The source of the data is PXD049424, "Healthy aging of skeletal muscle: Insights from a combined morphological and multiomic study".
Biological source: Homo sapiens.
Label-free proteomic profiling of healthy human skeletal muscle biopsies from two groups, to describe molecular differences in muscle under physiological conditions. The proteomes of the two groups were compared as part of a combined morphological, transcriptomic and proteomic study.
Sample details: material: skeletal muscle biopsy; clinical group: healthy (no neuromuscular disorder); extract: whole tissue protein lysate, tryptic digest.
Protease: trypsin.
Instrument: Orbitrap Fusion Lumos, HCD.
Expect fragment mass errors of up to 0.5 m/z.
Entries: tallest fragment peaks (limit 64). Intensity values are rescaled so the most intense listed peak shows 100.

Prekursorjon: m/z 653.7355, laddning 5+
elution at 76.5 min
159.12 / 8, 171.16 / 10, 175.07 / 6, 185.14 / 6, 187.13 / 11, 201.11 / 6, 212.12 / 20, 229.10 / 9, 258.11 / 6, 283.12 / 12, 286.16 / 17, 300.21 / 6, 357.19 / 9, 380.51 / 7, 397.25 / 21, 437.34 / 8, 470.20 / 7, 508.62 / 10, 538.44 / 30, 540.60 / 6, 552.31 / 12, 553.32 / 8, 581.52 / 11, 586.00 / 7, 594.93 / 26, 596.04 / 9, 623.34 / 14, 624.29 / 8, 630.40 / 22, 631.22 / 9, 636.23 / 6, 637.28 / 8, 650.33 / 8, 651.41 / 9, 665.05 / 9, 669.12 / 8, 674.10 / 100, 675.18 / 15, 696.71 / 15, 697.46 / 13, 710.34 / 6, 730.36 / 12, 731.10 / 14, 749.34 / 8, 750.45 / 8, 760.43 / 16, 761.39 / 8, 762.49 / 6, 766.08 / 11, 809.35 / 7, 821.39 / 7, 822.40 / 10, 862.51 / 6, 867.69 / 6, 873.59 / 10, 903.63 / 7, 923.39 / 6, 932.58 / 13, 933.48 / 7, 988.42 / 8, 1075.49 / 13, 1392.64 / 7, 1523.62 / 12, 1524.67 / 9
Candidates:
#1 VADALTN[Ammonia-loss]AVAHVDDM[Oxidation]PNALSALSDLHAHKLR (30%)
#2 VADALTNAVAHVDDM[Oxidation]PN[Ammonia-loss]ALSALSDLHAHKLR (20%)
#3 VADALTNAVAHVDDMP[Oxidation]N[Ammonia-loss]ALSALSDLHAHKLR (20%)
#4 none of these (30%)
Fragment ions (best match): 171.16 = b2, 175.07 = y1, 258.11 = a3, 286.16 = b3, 357.19 = b4, 470.20 = b5, 651.41 = b7-NH3, 669.12 = y18 3+, 674.10 = y12 2+, 731.10 = y13 2+, 821.39 = b9-NH3, 867.69 = b17 2+, 932.58 = y26 3+